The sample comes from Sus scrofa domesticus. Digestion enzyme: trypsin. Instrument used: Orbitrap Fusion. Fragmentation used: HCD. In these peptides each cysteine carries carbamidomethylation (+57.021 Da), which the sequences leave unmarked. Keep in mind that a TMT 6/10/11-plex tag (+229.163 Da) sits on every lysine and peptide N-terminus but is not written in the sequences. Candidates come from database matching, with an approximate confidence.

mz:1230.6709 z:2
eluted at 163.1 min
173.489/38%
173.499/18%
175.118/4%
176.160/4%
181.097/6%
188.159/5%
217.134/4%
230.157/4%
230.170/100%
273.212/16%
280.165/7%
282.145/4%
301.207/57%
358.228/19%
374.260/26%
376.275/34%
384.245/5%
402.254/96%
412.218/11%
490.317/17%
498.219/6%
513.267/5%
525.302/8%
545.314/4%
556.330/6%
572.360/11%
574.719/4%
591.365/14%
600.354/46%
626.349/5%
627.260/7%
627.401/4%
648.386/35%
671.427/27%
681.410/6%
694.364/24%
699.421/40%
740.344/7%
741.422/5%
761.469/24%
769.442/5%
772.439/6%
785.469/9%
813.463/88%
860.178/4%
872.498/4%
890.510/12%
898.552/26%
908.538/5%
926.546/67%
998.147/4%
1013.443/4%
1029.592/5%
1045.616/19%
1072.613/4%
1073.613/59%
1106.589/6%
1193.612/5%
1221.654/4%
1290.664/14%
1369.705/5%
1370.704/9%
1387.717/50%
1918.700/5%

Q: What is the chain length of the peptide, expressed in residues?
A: Residue count: 19.

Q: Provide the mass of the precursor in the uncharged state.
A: Subtract 1.00728 from the m/z and multiply the result by 2: 2459.327 Da.

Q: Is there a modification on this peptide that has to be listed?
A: Negative.

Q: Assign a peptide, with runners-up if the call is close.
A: ATPTVNLFPPSSEELGTNK
Assignment confidence: 99%
Could also be: nothing close

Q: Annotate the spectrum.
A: 230.17 [tag ion] | 273.21 [a1] | 282.15 [int(PPS)] | 301.21 [b1] | 374.26 [a2] | 376.28 [y1] | 384.25 [b2-18] | 402.25 [b2] | 412.22 [int(PTVN)] | 490.32 [y2] | 498.22 [int(PPSSE)] | 525.30 [int(PTVNL)] | 572.36 [a4] | 591.37 [y3] | 600.35 [b4] | 627.26 [int(PPSSEE)] | 648.39 [y4] | 671.43 [a5] | 681.41 [b5-18] | 694.36 [y11^2] | 699.42 [b5] | 761.47 [y5] | 785.47 [a6] | 813.46 [b6] | 872.50 [y6-18] | 890.51 [y6] | 898.55 [a7] | 908.54 [b7-18] | 926.55 [b7] | 1045.62 [a8] | 1073.61 [b8] | 1106.59 [y8] | 1193.61 [y9] | 1221.65 [prec-18^2] | 1290.66 [y10] | 1369.71 [y11-18] | 1370.70 [y11-17] | 1387.72 [y11]

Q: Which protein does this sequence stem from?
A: Ig-like domain-containing protein (A0A8D0N618), residues 4 to 22.

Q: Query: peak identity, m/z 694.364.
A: For m/z 694.364, the assignment is y11^2: the last 11 residues (PPSSEELGTNK), charge 2+.

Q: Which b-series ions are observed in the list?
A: b1, b2, b4, b5, b6, b7 and b8.